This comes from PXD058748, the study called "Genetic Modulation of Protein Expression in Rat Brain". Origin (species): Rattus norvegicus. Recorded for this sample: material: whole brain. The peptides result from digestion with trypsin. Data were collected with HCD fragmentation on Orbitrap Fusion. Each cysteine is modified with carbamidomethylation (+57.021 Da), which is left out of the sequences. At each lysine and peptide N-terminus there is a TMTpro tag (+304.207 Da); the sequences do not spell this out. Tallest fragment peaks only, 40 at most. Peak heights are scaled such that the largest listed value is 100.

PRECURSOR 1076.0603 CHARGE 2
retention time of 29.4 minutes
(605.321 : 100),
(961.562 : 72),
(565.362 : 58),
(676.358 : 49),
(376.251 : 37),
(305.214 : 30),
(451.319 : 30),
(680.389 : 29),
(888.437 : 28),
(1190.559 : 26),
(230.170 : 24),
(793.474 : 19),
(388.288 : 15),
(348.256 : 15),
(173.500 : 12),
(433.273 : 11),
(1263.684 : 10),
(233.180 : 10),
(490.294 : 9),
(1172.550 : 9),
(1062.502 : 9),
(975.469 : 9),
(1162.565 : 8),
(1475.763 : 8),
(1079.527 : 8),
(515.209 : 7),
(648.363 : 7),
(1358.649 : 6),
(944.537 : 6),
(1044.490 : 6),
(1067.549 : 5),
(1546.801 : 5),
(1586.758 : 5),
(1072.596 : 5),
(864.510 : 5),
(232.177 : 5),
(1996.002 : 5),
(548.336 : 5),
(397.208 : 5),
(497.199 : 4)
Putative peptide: AGGDAPDSSQPALDNK [0.99]
Mods: only the fixed ones
Formula: C78[13C]14H149N21[15N]4O33
Share of listed intensity explained: 88%
Bond coverage: 14 of 15
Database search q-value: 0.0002
Protein match: CLIP-associating protein 2 (Clasp2, Q99JD4)
Location: 978-993
Taxon: Rattus norvegicus
Residues whose order the peaks leave open: P6-D7
Labelled peaks: [(451.319, "y1"), (565.362, "y2"), (680.389, "y3"), (793.474, "y4"), (864.510, "y5"), (961.562, "y6"), (1263.684, "y9"), (1475.763, "y11"), (1546.801, "y12"), (376.251, "b1"), (433.273, "b2"), (490.294, "b3"), (605.321, "b4"), (676.358, "b5"), (888.437, "b7"), (975.469, "b8"), (1062.502, "b9"), (1190.559, "b10"), (1358.649, "b12"), (1586.758, "b14"), (548.336, "y2-NH3"), (944.537, "y6-NH3"), (1072.596, "y7-NH3"), (1044.490, "b9-H2O"), (1172.550, "b10-H2O"), (348.256, "a1"), (648.363, "a5"), (1162.565, "a10"), (1067.549, "p-NH3 2+"), (397.208, "int PALD"), (515.209, "int PDSSQ"), (305.214, "whole tag")]